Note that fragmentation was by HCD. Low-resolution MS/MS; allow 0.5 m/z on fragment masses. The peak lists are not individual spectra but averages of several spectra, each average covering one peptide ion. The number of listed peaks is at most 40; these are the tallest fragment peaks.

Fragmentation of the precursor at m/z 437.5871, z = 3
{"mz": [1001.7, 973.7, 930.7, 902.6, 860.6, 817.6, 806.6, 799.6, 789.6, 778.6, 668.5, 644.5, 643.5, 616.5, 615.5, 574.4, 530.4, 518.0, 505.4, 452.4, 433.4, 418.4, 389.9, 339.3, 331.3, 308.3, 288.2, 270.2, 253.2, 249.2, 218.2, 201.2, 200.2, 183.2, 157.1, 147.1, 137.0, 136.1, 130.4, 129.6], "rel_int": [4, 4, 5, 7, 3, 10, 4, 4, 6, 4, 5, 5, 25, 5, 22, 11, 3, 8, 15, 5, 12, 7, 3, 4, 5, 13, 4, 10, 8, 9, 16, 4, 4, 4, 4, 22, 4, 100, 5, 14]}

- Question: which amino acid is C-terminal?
  Lysine, symbol K.

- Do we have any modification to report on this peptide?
  No modifications to list.

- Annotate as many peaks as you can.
  y1	147.1
y2	218.2
y3	331.3
y4	418.4
y5	505.4
y5²⁺	253.2
y6	668.5
y9²⁺	518.0
b3	433.4
b4	530.4
b5	643.5
b6	806.6
y2-H2O	200.2
y2-NH3	201.2
y8-H2O	860.6
b6-NH3	789.6
a2	249.2
a5	615.5
Y immonium	136.1
b5+i	644.5

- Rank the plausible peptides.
  1. YLRPLYSSLAK 0.99